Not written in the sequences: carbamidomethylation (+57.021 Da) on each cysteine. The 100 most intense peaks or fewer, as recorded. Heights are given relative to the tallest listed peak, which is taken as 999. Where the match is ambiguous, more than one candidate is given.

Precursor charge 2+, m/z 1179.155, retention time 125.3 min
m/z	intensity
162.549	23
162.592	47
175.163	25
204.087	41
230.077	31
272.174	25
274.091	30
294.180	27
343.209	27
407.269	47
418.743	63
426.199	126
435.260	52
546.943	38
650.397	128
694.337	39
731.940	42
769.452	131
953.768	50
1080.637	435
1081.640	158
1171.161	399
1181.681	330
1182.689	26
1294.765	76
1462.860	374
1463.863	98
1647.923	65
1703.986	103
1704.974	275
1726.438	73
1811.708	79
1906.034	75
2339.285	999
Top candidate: no peptide assigned
Measured neutral mass: 2356.295 Da

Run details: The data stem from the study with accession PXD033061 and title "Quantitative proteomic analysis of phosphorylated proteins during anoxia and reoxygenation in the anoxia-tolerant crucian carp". Source species: Carassius carassius. Brain tissue lysed, acetone-precipitated, reduced, alkylated and trypsin-digested; phosphopeptides enriched on TiO2; nano-LC C18 50 cm, 180 min gradient; Q Exactive data-dependent top-10 HCD, label-free quantitation. Proteins were subjected to digestion with trypsin. What were the spectra measured on? Q Exactive.